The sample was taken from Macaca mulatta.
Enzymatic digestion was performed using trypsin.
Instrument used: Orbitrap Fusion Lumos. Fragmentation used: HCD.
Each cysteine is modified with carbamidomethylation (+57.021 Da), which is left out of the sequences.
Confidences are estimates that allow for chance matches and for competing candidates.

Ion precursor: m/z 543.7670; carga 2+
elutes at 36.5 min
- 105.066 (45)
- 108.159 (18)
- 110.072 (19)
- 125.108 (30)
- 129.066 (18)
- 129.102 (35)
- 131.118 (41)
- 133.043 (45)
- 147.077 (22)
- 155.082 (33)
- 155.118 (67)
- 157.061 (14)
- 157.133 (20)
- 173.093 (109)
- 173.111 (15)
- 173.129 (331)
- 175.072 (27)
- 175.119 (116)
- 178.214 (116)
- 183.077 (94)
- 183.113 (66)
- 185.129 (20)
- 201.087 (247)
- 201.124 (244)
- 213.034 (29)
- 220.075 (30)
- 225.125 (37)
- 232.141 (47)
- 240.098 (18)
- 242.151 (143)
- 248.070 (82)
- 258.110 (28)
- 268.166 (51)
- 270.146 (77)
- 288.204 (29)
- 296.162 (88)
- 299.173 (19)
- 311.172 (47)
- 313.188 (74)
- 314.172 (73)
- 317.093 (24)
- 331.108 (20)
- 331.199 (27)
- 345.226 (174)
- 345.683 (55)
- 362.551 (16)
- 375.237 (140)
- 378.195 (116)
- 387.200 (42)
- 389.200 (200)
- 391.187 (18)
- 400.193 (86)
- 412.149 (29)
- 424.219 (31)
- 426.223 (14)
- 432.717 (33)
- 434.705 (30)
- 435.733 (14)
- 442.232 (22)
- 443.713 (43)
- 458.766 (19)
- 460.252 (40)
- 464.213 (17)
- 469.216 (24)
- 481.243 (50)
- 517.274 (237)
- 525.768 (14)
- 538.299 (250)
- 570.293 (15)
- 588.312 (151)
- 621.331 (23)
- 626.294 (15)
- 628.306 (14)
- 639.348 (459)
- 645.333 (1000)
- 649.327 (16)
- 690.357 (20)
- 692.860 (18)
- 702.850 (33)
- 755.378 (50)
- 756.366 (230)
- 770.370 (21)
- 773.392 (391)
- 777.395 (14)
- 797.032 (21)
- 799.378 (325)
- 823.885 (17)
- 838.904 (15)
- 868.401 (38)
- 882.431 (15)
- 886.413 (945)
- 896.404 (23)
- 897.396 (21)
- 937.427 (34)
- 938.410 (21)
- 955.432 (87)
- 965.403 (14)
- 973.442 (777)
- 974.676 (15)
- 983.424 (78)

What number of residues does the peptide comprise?
Its length is 9 residues.

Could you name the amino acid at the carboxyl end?
Arginine, written R.

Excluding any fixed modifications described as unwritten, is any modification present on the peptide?
No reportable modification.

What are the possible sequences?
LSSCTYSIR (confidence 0.99)

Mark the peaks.
175.119 [y1], 288.204 [y2], 375.237 [y3], 538.299 [y4], 639.348 [y5], 799.378 [y6], 400.193 [y6^2+], 886.413 [y7], 443.713 [y7^2+], 973.442 [y8], 201.124 [b2], 621.331 [y5-H2O], 311.172 [y5-H2O^2+], 391.187 [y6-H2O^2+], 868.401 [y7-H2O], 434.705 [y7-H2O^2+], 955.432 [y8-H2O], 183.113 [b2-H2O], 270.146 [b3-H2O], 173.129 [a2], 147.077 [int. SS-CO], 157.061 [int. SS-H2O], 175.072 [int. SS], 220.075 [int. SC-CO], 248.070 [int. SC], 133.043 [imm(C(cam))]
Likely co-fragmented peptide: EALQGAGDLGR/2 at m/z 543.78, with 201.087 [b2], 232.141 [y2], 314.172 [b3], 345.226 [y3], 442.232 [b4], 460.252 [y4], 517.274 [y5], 570.293 [b6], 588.312 [y6], 645.333 [y7], 773.392 [y8]